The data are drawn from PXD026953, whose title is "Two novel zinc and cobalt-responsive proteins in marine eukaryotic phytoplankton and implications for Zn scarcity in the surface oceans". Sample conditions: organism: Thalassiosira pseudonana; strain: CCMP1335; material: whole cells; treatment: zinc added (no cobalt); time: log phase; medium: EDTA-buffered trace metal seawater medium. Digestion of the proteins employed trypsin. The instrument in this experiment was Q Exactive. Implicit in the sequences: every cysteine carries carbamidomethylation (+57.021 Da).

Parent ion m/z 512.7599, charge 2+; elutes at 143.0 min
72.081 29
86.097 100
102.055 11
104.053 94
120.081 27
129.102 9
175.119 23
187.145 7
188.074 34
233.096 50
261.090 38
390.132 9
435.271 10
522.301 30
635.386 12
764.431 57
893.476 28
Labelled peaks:
175.119: y1 +R
435.271: y3 +LF
522.301: y4 +S
635.386: y5 +L
764.431: y6 +E
893.476: y7 +E
261.090: b2 +ME
390.132: b3 +E
233.096: a2
86.097: immonium L/I
102.055: immonium E
104.053: immonium M
120.081: immonium F
Top candidate: MEELSLFR, 0.99
Modifications: none; Molecular formula: C45H73N11O14S; Calculated monoisotopic mass: 1023.5059 Da; Matched intensity: 86%; Cleavages seen: 6 of 7; Neutral mass: 1023.505 Da; Order not shown by the fragments: L6-F7